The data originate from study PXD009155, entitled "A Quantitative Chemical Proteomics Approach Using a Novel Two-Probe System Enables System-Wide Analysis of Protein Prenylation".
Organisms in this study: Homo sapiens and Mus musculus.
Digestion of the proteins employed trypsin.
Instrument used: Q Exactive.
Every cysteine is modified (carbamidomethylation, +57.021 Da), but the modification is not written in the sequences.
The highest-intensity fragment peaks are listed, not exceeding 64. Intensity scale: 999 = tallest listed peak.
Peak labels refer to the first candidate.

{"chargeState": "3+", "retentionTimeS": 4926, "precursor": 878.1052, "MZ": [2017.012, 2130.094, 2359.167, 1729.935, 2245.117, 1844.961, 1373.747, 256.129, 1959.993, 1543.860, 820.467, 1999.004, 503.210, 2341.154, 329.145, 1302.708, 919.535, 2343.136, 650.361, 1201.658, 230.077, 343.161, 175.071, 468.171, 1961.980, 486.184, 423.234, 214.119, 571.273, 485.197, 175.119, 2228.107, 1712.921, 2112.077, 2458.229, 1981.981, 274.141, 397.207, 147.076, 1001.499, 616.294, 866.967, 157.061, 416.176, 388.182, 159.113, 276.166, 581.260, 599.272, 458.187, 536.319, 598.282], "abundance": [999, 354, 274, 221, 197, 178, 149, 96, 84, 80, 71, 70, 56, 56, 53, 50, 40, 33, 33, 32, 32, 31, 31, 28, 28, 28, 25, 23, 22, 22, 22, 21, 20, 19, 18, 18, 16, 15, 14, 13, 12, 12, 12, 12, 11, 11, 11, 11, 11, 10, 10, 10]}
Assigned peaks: y3 (397.207), y8 (1001.499), y19 (2359.167), y20 (2458.229), b2 (175.071), b3 (274.141), y19-H2O (2341.154), b2-H2O (157.061), b3-H2O (256.129), b17-NH3 (1961.980), a2 (147.076)
Leading candidate: SSVEVRM(ox)EFVRQ(-nh3)ALAYLEQSYK
Posterior probability: 0.30